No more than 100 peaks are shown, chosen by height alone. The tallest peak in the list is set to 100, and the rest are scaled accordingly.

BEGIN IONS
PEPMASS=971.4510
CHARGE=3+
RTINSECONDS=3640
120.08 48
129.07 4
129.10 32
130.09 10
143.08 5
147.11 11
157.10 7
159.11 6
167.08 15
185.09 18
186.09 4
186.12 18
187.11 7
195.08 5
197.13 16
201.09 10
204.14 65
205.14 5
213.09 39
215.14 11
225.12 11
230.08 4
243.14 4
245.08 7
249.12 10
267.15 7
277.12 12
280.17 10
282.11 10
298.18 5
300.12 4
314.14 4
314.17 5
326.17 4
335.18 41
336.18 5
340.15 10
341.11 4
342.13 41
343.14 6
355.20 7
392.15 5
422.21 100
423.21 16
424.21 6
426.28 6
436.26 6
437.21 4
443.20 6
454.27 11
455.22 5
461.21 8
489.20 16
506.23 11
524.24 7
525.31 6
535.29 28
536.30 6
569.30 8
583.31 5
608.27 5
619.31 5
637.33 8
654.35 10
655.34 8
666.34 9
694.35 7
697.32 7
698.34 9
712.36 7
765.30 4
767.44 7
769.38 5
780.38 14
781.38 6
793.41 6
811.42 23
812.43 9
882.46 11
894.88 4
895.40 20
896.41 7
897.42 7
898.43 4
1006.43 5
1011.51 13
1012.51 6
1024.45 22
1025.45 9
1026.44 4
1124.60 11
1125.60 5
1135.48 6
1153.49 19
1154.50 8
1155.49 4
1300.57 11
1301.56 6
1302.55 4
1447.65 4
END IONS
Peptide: EIDPSLGVAELPDEFFEEDNMLSMGK
Match probability: 99%
Molecular formula: C127H194N28O46S2; Theoretical neutral mass: 2911.3143 Da; Cleavages seen: 18 of 25; Source protein: ATPase GET3 (GET3, O43681); Position in protein: 104-129; Species: Homo sapiens; Neutral mass: 2911.331 Da
Annotated peaks: 422.21 y4, 204.14 y2, 120.08 immonium F, 342.13 internal-PDE, 335.18 y3, 213.09 internal-DP, 129.10 y1-H2O, 535.29 y5, 811.42 b8, 1024.45 y9, 895.40 y8, 1153.49 y10, 186.12 y2-H2O, 185.09 internal-PS, 489.20 internal-PDEF, 423.21 y4 M+1, 167.08 internal-PS-H2O, 780.38 y7, 1011.51 b10, 277.12 internal-EF, 225.12 b2-H2O, 147.11 y1, 1124.60 b11, 882.46 b9, 215.14 a2, 454.27 internal-PSLGV, 1300.57 y11, 201.09 internal-AE, 130.09 y1-NH3, 340.15 b3-H2O, 282.11 internal-DPS-H2O, 280.17 internal-PSL-H2O, 249.12 internal-EF-CO, 1025.45 y9 M+1, 812.43 b8 M+1, 666.34 y6, 1154.50 y10 M+1, 637.33 b6-H2O, 896.41 y8 M+1, 524.24 b5-H2O, 355.20 internal-PSLG, 245.08 internal-DE, 897.42 y8 M+2, 157.10 internal-GV, 187.11 y2-NH3, 712.36 b7, 694.35 b7-H2O, 793.41 b8-H2O, 525.31 internal-PSLGVA, 781.38 y7 M+1, 343.14 internal-PDE M+1, 536.30 y5 M+1, 1012.51 b10 M+1, 1135.48 y10-H2O, 1125.60 b11 M+1, 392.15 internal-DEF, 205.14 y2 M+1, 455.22 b4, 1006.43 y9-H2O, 336.18 y3 M+1, 298.18 internal-PSL, 314.17 internal-AEL, 898.43 y8 M+3, 243.14 b2, 437.21 b4-H2O, 230.08 internal-DN, 1155.49 y10 M+2, 300.12 internal-DPS, 326.17 internal-IDP, 894.88 y15++

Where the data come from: Sample source (organism): Homo sapiens. Peptide fragmentation: HCD.